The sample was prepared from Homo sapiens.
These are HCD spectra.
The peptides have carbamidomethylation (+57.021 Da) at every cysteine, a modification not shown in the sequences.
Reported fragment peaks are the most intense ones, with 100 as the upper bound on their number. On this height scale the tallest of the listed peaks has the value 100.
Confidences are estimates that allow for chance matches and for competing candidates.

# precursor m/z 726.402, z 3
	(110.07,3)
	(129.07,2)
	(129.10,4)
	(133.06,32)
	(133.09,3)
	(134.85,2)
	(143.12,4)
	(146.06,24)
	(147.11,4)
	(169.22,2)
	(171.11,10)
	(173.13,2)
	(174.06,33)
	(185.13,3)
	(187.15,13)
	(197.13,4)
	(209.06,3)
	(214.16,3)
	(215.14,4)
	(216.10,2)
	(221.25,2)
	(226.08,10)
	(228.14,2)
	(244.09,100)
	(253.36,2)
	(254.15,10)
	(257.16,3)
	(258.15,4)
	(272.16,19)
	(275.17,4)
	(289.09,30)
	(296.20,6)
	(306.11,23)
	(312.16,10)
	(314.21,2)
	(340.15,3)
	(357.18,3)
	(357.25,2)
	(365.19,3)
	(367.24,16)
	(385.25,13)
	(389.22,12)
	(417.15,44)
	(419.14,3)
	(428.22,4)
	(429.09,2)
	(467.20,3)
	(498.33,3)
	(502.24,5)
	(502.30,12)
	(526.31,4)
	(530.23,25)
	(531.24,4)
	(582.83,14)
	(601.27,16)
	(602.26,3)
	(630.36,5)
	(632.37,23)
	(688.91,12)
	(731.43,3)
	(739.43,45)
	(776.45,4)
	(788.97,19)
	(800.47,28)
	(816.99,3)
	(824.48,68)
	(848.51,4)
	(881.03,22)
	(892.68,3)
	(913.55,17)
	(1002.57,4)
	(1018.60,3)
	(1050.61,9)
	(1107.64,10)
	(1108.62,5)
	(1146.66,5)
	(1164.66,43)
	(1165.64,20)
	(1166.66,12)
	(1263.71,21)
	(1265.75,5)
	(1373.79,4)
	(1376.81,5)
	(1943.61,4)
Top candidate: [+42.0106]-MDQIAVTIVGGHLGLQLNQK
Estimated confidence: 0.99
Modified residues: acetylation on the N-terminus
Calculated mass: 2176.1674 Da
Bonds covered: 18 of 19
Species: Homo sapiens
Neutral mass: 2176.184 Da
Residues whose order the peaks leave open: G14-L15
Interpreted peaks: {"244.09": "int DQ", "824.48": "y_16²⁺", "739.43": "y_14²⁺", "417.15": "b_3", "1164.66": "y_11", "174.06": "b_1", "289.09": "b_2", "800.47": "y_7", "530.23": "b_4", "146.06": "a_1", "632.37": "y_12²⁺", "881.03": "y_17²⁺", "1263.71": "y_12", "272.16": "int AVT", "788.97": "y_15²⁺", "913.55": "y_8", "601.27": "b_5", "582.83": "y_11²⁺", "385.25": "int IAVT", "187.15": "int TI-CO", "688.91": "y_13²⁺", "389.22": "y_3", "502.30": "y_4", "254.15": "int AVT-H2O", "171.11": "int AV", "1107.64": "y_10", "1050.61": "y_9", "502.24": "a_4", "630.36": "y_5", "1376.81": "y_13", "275.17": "y_2", "197.13": "int TI-H2O", "143.12": "int AV-CO", "1002.57": "y_19²⁺", "428.22": "int DQIA", "147.11": "y_1", "129.10": "y_1-H2O", "258.15": "y_2-NH3", "215.14": "int TI", "110.07": "immonium H", "185.13": "int IA", "365.19": "int GGHL", "357.18": "int DQI", "257.16": "y_2-H2O", "216.10": "int DQ-CO", "228.14": "int LN"}